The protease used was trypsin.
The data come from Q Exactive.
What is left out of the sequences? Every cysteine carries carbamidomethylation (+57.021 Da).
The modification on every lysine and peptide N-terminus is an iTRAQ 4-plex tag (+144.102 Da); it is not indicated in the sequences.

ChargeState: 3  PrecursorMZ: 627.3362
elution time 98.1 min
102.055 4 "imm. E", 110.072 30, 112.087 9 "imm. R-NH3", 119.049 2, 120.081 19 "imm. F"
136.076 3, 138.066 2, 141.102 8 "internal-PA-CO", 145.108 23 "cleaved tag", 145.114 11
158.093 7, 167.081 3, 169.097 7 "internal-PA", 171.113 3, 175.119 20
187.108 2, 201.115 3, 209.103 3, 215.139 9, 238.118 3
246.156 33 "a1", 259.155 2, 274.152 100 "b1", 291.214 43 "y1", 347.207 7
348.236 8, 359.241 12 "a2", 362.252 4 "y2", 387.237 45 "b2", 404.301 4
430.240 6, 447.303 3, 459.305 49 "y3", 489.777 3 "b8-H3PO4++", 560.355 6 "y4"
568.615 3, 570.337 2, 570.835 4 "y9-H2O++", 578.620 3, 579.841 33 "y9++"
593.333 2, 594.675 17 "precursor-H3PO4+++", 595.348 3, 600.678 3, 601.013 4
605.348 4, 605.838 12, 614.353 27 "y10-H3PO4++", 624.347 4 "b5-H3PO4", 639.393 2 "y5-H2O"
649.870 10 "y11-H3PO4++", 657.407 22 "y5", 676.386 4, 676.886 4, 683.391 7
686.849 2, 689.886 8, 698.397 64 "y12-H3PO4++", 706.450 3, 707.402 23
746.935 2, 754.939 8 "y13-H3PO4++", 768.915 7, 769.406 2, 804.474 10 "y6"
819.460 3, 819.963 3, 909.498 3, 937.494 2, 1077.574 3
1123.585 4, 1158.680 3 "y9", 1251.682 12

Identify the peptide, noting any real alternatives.
EIPAS(+79.97)PTRFPTPAK (very high)

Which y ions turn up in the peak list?
y1, y2, y3, y4, y5, y6 and y9.

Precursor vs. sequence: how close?
We calculate m/z 627.3356, so the error is +1.0 ppm.

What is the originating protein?
Maternal embryonic leucine zipper kinase (Melk, Q61846), residues 448 to 461.